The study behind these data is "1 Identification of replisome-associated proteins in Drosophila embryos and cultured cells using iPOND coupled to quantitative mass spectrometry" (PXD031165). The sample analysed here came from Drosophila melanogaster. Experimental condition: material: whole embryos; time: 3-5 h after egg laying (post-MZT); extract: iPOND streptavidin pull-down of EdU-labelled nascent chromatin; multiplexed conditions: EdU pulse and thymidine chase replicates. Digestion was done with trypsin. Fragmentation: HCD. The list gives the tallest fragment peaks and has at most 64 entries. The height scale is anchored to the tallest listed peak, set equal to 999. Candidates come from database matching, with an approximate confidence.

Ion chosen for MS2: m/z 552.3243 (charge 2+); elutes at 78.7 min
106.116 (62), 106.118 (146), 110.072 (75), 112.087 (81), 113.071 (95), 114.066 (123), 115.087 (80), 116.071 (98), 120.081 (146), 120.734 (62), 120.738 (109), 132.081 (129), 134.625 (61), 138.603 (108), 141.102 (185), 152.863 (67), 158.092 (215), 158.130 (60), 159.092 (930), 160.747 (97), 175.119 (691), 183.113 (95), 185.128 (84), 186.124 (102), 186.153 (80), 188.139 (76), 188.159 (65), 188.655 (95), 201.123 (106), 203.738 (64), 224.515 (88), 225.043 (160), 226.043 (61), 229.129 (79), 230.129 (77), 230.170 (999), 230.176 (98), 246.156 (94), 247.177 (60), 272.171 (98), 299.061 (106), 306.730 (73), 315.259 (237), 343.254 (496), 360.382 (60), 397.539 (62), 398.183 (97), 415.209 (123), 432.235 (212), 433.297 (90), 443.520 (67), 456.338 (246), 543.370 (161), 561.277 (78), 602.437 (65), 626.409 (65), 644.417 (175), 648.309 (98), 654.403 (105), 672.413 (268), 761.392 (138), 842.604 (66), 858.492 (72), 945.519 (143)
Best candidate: (+229.16)-LISEWAR (prob. 99%)
Modified residues: a TMT 6/10/11-plex tag on the N-terminus | Molecular formula: C48[13C]4H83N12[15N]O13 | Precursor error: +0.2 ppm | Cleavages seen: 6 of 6 | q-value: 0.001 | Neutral mass: 1102.634 Da | Residues whose order the peaks leave open: none
Labelled peaks:
mz,ion
230.170,tag ion
159.092,imm. W
175.119,y1
343.254,b1
672.413,b4
456.338,b2
315.259,a1
158.092,y1-NH3
432.235,y3
644.417,a4
543.370,b3
761.392,y6
415.209,y3-NH3
201.123,IS internal
654.403,b4-H2O
648.309,y5
183.113,IS-H2O internal
246.156,y2
112.087,imm. R-NH3
229.129,y2-NH3
561.277,y4
858.492,b5